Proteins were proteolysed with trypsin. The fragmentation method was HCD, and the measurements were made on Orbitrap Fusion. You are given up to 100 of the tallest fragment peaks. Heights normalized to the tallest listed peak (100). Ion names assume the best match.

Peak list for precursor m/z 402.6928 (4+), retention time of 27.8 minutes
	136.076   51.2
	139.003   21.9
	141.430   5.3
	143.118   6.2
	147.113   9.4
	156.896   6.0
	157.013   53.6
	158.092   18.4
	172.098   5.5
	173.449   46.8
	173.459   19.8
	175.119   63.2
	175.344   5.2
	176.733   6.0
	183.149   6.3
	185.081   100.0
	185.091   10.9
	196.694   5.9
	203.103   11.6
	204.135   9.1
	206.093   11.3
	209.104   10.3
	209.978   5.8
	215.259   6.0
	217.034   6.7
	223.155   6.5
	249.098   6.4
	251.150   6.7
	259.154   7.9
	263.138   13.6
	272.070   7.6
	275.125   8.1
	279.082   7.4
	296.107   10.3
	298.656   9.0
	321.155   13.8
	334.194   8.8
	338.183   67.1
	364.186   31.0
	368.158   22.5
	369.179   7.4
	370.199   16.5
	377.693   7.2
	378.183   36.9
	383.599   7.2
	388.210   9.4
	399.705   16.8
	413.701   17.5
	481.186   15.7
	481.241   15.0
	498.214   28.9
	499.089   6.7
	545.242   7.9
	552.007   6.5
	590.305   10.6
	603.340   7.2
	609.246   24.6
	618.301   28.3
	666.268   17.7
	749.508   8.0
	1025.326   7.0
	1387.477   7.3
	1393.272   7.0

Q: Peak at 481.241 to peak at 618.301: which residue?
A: With a residue mass of 137.059, histidine (H) matches the gap of 137.060.

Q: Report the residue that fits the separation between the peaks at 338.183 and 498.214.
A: The difference is 160.031, which corresponds to cysteine (C) with carbamidomethylation, residue mass 160.031.

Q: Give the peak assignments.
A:
175.119 y1 +R
338.183 y2 +Y
498.214 y3 +C[Carbamidomethyl]
368.158 b3 +TEH
481.241 b4 +L
618.301 b5 +H
378.183 b6²⁺ +H
413.701 b7²⁺ +A
158.092 y1-NH3
321.155 y2-NH3
481.186 y3-NH3
609.246 y4-NH3
666.268 y5-NH3
369.179 b6-H2O²⁺
203.103 a2
590.305 a5
209.104 HA internal
223.155 HL-CO internal
251.150 HL internal
275.125 HH internal
388.210 HLH internal
136.076 Imm-Y

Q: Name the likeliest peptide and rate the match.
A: TEHLHHAVGQC[Carbamidomethyl]YR (confidence 99%)

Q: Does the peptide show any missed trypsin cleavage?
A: None present.